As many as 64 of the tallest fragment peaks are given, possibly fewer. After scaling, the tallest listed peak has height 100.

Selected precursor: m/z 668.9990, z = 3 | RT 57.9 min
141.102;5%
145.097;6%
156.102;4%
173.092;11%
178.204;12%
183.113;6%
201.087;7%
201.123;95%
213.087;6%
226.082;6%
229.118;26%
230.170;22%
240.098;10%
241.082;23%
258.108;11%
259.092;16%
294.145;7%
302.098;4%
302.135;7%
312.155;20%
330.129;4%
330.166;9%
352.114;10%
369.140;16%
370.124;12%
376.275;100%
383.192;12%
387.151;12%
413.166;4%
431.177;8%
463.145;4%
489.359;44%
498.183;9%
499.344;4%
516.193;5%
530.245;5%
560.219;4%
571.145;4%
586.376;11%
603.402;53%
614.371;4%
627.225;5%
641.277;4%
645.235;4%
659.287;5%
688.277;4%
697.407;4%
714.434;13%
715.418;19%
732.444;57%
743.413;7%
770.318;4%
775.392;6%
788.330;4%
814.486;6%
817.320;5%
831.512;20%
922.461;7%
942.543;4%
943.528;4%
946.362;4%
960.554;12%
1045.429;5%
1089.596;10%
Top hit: DITAEEEQEEVENLK[TMT6plex]
Confidence in the match: 99%
Modified residues: a TMT 6/10/11-plex tag on K15; Calculated mass: 2003.9738 Da; Precursor mass error: +0.7 ppm; Protein match: Pantothenate kinase 1 (Pank1, Q8K4K6); Organism: Mus musculus; Neutral mass: 2003.975 Da; Stretches of unproven order: D1-I2, A4-E5
Explained peaks:
376.28  y1
489.36  y2
603.40  y3
732.44  y4
831.51  y5
960.55  y6
1089.60  y7
229.12  b2
330.17  b3
530.25  b5
659.29  b6
788.33  b7
1045.43  b9
586.38  y3-NH3
714.43  y4-H2O
715.42  y4-NH3
814.49  y5-NH3
942.54  y6-H2O
943.53  y6-NH3
312.16  b3-H2O
383.19  b4-H2O
641.28  b6-H2O
770.32  b7-H2O
201.12  a2
145.10  internal TA-CO
173.09  internal TA
201.09  internal AE
240.10  internal EQ-H2O
241.08  internal EE-H2O
258.11  internal EQ
259.09  internal EE
302.14  internal TAE
330.13  internal AEE
369.14  internal EEQ-H2O
387.15  internal EEQ
431.18  internal TAEE
516.19  internal EEEQ
230.17  whole tag

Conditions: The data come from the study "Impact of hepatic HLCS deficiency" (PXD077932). The origin of the sample is Mus musculus. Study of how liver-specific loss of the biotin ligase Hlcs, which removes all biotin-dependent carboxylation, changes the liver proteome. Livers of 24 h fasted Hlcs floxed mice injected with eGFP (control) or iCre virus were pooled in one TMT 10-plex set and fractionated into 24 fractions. Experimental condition: run type: fraction series; material: liver; genotype: Hlcs floxed; time: 24 h fasted; tmt mix: eGFP-injected control and iCre-injected Hlcs liver knockout; fraction: 22. Proteins were digested with trypsin. Instrument: Orbitrap Fusion Lumos (fragmentation by HCD).